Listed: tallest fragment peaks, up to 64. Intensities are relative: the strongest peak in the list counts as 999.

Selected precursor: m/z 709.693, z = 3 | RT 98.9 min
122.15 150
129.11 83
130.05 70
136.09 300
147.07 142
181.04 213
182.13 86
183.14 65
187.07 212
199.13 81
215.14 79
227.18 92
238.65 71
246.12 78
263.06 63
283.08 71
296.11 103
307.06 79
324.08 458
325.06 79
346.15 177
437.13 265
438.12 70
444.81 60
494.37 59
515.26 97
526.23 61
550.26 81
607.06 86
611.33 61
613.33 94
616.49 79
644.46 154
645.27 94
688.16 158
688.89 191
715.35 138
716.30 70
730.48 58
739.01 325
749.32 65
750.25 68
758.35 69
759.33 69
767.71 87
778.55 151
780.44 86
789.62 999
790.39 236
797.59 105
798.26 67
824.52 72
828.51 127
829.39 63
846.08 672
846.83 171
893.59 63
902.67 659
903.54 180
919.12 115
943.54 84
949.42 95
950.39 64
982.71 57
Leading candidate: YC(+57.02)LITTSGC(+57.02)QDLAEVLRK
Probability: 99%
Modified residues: carbamidomethylation on C2 and carbamidomethylation on C9; Molecular formula: C90H151N25O30S2; Monoisotopic mass: 2126.0500 Da; Share of listed intensity explained: 55%; Backbone bonds with an ion: 11 of 17; Protein match: NACHT, LRR and PYD domains-containing protein 4C (Nlrp4c, Q3TKR3); Residues: 841-858
Assigned peaks:
m/z 147.07: y1
m/z 515.26: y4
m/z 644.46: y5
m/z 715.35: y6
m/z 828.51: y7
m/z 943.54: y8
m/z 616.49: y10 2+
m/z 739.01: y13 2+
m/z 789.62: y14 2+
m/z 846.08: y15 2+
m/z 902.67: y16 2+
m/z 324.08: b2
m/z 437.13: b3
m/z 550.26: b4
m/z 129.11: y1-H2O
m/z 780.44: y14-H2O 2+
m/z 893.59: y16-H2O 2+
m/z 296.11: a2
m/z 136.09: imm Y
m/z 438.12: b3 iso1
m/z 716.30: y6 iso1
m/z 829.39: y7 iso1

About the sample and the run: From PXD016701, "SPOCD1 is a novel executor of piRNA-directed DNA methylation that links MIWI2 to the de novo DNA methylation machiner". Species sampled: Mus musculus. Recorded for this sample: material: foetal testis; time: embryonic day 16.5; genotype: Spocd1 HA-tagged (Spocd1HA/+); treatment: benzonase; extract: anti-HA immunoprecipitation. The protease used was trypsin. Mass spectrometer Orbitrap Fusion Lumos, fragmentation HCD. Fragment m/z values are accurate only to about 0.5.